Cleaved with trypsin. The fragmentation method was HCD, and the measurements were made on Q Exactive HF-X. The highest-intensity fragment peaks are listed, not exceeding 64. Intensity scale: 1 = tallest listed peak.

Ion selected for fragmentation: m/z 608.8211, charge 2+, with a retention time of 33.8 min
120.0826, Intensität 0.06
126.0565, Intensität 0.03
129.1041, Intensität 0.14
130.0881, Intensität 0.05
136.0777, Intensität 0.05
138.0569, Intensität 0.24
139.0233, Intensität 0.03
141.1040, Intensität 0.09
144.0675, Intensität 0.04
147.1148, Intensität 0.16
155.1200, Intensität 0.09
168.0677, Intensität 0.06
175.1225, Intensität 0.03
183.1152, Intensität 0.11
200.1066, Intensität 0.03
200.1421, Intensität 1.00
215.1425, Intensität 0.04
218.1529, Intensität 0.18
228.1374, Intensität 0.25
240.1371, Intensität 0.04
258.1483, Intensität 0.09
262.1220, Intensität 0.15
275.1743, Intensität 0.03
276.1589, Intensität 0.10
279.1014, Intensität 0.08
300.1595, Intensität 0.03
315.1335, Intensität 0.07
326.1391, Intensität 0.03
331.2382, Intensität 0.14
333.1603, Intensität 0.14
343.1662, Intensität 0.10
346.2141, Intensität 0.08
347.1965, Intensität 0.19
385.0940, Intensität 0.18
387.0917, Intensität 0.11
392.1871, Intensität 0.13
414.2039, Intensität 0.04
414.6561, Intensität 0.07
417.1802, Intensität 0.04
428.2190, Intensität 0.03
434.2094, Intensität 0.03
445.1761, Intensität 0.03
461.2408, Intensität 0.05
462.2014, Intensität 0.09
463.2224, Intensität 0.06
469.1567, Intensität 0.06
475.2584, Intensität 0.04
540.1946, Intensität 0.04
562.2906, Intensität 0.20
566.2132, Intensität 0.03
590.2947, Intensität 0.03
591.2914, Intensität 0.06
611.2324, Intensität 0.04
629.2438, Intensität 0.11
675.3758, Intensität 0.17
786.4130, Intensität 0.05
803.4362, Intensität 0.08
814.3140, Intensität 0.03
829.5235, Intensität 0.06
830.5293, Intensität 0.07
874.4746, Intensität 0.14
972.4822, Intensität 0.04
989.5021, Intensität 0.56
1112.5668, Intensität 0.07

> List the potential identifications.
NIDAQISEAQK [0.99]

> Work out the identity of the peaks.
200.14: a2
989.50: y9
228.14: b2
562.29: y5
675.38: y6
147.11: y1
874.47: y8
129.10: y1-H2O
343.17: b3
258.15: y2-NH3
346.21: y3
803.44: y7
315.13: DAQ internal
130.09: y1-NH3
786.41: y7-NH3
475.26: y4
972.48: y9-NH3
414.20: b4
275.17: y2
326.14: b3-NH3
300.16: IDA internal
428.22: IDAQ internal
200.11: AQ internal

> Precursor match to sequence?
The theoretical value, m/z 608.8120, yields a relative error of +14.9 ppm.